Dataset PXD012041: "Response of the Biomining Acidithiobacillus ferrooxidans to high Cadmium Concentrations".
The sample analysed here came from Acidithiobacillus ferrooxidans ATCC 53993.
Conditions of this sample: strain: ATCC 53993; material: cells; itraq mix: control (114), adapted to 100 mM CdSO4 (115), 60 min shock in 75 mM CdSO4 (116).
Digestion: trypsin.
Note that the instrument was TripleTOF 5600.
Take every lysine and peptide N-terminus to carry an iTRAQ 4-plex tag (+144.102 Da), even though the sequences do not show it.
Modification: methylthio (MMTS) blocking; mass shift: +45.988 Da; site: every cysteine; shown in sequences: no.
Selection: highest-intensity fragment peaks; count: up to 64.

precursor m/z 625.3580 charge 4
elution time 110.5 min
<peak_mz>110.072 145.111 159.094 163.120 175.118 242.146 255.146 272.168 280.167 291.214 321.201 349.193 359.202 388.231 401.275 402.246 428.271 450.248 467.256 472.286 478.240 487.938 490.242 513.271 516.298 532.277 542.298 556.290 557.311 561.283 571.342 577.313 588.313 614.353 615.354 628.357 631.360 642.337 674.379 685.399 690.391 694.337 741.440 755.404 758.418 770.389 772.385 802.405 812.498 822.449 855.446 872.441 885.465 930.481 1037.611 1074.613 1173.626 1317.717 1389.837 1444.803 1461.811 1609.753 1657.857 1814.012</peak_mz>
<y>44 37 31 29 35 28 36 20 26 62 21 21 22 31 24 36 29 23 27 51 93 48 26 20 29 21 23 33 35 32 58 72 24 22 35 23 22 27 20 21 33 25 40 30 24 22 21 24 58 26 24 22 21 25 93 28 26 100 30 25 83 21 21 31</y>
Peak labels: y1 +R at 175.118 | y2 +P at 272.168 | y4 +VT at 472.286 | y8 at 812.498 | y10 +PQ at 1037.611 | b2 +GF at 349.193 | b3 +E at 478.240 | b4 +V at 577.313 | b5 +I at 690.391 | b8 +LRD at 1074.613 | b10 +KD at 1461.811 | y2-NH3 at 255.146 | b10-NH3 at 1444.803 | a2 at 321.201 | a3 at 450.248
ID: GFEVILRDKDPQAGLVVTPR
Confidence in the match: 0.99
Close rivals: nothing close
Elemental formula: C107[13C]6H188N30[15N]2O31
Precursor mass error: -9.2 ppm
Intensity explained: 32%
Protein match: Cytochrome-c3 hydrogenase (DN052_04135, A0A2W1K5N5)
Position in protein: 43-62
Neutral mass: 2497.403 Da
Order taken from the database: G1-F2, L6-D8, K9-D10, P11-Q12, A13-V16, V17-T18